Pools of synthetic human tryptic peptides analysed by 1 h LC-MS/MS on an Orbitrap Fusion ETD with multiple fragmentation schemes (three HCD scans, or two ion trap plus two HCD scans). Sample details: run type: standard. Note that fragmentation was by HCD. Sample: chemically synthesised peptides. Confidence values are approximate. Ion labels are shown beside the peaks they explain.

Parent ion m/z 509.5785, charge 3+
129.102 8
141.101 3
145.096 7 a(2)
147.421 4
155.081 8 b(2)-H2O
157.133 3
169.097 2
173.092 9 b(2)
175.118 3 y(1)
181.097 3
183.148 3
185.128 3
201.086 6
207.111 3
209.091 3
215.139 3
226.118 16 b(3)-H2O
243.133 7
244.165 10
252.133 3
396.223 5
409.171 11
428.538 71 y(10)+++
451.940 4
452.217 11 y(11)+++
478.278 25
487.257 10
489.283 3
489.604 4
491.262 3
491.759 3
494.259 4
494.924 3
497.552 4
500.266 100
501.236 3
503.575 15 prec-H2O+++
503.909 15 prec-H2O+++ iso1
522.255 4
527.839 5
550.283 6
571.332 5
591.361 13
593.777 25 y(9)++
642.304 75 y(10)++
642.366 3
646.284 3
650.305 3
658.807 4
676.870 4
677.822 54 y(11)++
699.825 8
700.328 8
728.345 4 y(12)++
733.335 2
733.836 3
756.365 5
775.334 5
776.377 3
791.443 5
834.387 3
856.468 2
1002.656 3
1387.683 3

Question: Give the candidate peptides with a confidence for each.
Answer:
  ATAPPERTSDYYR 99%